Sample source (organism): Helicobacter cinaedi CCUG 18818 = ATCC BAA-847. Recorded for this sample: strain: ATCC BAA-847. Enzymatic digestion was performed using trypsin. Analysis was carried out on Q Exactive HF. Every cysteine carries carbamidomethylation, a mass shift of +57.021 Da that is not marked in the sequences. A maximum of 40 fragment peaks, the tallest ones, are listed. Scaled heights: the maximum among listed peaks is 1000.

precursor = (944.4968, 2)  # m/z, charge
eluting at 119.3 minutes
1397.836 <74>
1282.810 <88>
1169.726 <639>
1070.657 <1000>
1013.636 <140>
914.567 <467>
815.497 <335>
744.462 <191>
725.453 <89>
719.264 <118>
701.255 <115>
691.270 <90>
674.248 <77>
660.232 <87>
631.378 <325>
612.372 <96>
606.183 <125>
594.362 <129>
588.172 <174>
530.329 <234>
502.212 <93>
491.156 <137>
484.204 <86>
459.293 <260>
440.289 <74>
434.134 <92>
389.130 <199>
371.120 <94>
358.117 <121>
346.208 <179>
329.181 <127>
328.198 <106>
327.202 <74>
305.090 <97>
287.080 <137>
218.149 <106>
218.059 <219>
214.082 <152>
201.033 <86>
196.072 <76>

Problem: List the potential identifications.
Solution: {"GCSADDIVGVVALTALQAK": "secure"}

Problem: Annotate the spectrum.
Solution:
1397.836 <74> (y14)
1282.810 <88> (y13)
1169.726 <639> (y12)
1070.657 <1000> (y11)
1013.636 <140> (y10)
914.567 <467> (y9)
815.497 <335> (y8)
744.462 <191> (y7)
725.453 <89> (?)
719.264 <118> (b7)
701.255 <115> (b7-H2O)
691.270 <90> (a7)
674.248 <77> (?)
660.232 <87> (?)
631.378 <325> (y6)
612.372 <96> (?)
606.183 <125> (b6)
594.362 <129> (?)
588.172 <174> (b6-H2O)
530.329 <234> (y5)
502.212 <93> (?)
491.156 <137> (b5)
484.204 <86> (?)
459.293 <260> (y4)
440.289 <74> (?)
434.134 <92> (internal CSAD)
389.130 <199> (internal SADD)
371.120 <94> (?)
358.117 <121> (b4-H2O)
346.208 <179> (y3)
329.181 <127> (y3-NH3)
328.198 <106> (y3-H2O)
327.202 <74> (internal GVVA)
305.090 <97> (b3)
287.080 <137> (b3-H2O)
218.149 <106> (y2)
218.059 <219> (b2)
214.082 <152> (?)
201.033 <86> (?)
196.072 <76> (?)